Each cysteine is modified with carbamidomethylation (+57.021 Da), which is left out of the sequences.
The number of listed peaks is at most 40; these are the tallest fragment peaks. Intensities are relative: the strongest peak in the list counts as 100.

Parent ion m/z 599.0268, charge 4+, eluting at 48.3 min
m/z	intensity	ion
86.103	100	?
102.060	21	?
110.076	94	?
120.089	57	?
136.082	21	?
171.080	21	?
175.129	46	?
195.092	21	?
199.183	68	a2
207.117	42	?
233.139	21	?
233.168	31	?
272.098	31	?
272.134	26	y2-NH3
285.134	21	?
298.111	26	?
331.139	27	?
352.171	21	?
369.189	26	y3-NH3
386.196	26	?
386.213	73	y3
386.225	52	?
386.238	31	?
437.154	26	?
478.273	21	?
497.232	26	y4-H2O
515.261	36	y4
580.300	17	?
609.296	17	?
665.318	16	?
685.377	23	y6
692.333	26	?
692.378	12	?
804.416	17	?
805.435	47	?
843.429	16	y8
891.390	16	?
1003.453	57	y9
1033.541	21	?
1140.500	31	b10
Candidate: LLSDSM(+15.99)ESFNIHCASGIEPNR
Est. probability: 90%
Modified residues: oxidation on M6
Error: -0.3 ppm
Matched intensity: 29%
Backbone bonds with an ion: 6 of 20
Stretches of unproven order: L1-N10, I11-H12, A14-S15, G16-I17, P19-R21

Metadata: Conditions of this sample: organism: Helicobacter pylori. Digestion protease: trypsin.